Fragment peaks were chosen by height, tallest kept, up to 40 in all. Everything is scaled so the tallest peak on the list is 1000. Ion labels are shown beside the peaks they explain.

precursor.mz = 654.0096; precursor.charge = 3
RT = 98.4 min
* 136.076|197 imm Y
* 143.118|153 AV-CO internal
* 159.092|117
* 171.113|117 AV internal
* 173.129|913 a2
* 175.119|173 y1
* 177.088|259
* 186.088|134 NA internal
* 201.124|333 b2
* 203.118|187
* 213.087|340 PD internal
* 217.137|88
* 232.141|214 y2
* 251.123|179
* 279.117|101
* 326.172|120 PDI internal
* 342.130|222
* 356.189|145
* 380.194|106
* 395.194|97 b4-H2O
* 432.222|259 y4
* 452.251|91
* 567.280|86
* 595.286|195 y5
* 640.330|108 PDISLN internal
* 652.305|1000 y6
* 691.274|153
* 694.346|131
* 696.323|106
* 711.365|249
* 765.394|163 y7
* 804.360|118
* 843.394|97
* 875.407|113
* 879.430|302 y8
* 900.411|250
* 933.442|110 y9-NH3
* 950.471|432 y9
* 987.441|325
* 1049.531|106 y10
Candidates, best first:
  TVPDISLNAVANLGYAEGR - 99%
Elemental formula: C85H138N24O29; Monoisotopic mass: 1959.0062 Da; Organism: Paracoccus denitrificans; Precursor neutral mass: 1959.007 Da; Order taken from the database: T1-V2, P3-A9, A16-E17
Likely also present: FMAPDEIAVSGFEDYAAK [z=3] - b2 279.117, y4 452.251, y5 567.280, b6 691.274, y6 696.323, b7 804.360, y7 843.394, y8 900.411, y9 987.441

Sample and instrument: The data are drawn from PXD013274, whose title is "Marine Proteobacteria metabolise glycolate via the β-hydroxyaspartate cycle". The sample was obtained from Paracoccus denitrificans PD1222. Recorded for this sample: strain: PD1222; material: cells; time: mid-exponential phase; extract: SDS lysate, tryptic peptides (SP3). Peptides were produced with trypsin as the protease. The experiment used Q Exactive as its mass spectrometer.